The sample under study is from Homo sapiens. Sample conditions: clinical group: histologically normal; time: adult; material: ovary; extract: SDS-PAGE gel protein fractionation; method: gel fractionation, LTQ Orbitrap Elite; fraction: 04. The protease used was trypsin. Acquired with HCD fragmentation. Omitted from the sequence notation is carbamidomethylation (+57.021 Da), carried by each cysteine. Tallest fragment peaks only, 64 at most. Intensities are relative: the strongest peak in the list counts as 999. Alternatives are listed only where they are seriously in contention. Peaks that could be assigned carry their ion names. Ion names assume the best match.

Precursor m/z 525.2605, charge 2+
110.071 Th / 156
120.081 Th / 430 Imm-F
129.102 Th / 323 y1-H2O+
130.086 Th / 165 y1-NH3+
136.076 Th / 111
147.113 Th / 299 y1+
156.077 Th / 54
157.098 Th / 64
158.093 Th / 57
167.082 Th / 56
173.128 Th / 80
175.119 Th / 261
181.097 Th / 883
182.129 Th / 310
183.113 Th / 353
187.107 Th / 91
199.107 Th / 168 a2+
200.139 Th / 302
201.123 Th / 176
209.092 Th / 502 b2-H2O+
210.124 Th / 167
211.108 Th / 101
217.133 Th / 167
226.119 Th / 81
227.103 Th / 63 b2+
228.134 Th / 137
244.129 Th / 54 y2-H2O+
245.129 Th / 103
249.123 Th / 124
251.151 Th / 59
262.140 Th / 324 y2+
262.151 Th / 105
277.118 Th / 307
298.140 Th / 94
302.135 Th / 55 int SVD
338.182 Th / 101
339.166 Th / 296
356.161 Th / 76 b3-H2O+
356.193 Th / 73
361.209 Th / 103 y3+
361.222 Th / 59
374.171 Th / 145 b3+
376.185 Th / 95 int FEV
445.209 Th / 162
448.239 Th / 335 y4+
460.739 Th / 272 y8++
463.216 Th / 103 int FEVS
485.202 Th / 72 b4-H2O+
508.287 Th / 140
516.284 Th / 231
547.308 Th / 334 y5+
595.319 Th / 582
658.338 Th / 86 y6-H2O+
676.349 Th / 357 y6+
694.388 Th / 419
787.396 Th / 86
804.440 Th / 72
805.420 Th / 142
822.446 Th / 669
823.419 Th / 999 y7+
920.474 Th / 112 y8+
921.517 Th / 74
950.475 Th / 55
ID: (ac)-SPFEVSVDK (confidence 0.99)
Modifications: acetylation on the N-terminus
Elemental formula: C47H72N10O17
Monoisotopic mass: 1048.5077 Da
Mass error: -1.2 ppm
Matched intensity: 42%
Order not fixed by the main ion series: none